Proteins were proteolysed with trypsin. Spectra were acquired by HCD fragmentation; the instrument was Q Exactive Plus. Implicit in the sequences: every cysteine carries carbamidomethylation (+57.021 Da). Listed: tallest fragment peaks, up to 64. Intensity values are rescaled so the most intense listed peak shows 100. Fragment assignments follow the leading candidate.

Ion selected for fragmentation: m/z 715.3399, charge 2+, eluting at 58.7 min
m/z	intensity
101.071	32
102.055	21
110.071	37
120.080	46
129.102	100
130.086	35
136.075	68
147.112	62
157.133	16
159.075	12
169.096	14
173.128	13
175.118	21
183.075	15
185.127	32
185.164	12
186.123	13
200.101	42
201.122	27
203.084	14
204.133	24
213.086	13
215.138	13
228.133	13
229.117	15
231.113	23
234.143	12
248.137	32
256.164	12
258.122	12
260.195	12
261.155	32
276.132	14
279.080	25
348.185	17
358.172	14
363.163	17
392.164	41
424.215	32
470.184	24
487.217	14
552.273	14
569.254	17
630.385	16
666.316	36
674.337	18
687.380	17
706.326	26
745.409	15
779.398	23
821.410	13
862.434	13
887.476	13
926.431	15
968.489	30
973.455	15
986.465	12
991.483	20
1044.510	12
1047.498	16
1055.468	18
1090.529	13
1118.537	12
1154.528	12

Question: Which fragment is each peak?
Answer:
m/z 147.112: y1 +K
m/z 204.133: y2 +G
m/z 261.155: y3 +G
m/z 424.215: y4 +Y
m/z 552.273: y5 +Q
m/z 666.316: y6 +N
m/z 779.398: y7 +I
m/z 926.431: y8 +M[+15.9949]
m/z 1055.468: y9 +E
m/z 276.132: b2 +QF
m/z 129.102: y1-H2O
m/z 130.086: y1-NH3
m/z 186.123: y2-H2O
m/z 862.434: y8-CH4SO
m/z 991.483: y9-CH4SO
m/z 258.122: b2-H2O
m/z 358.172: b3-NH3
m/z 487.217: b4-NH3
m/z 101.071: a1
m/z 248.137: a2
m/z 706.326: p-H2O++
m/z 102.055: immonium E
m/z 120.080: immonium F
m/z 136.075: immonium Y

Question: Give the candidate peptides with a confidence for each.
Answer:
* QFVEM[+15.9949]INQYGGK: very high, 99%

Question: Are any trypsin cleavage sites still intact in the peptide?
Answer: No missed sites.

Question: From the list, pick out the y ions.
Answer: y1, y2, y3, y4, y5, y6, y7, y8 and y9.

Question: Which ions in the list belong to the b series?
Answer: b2.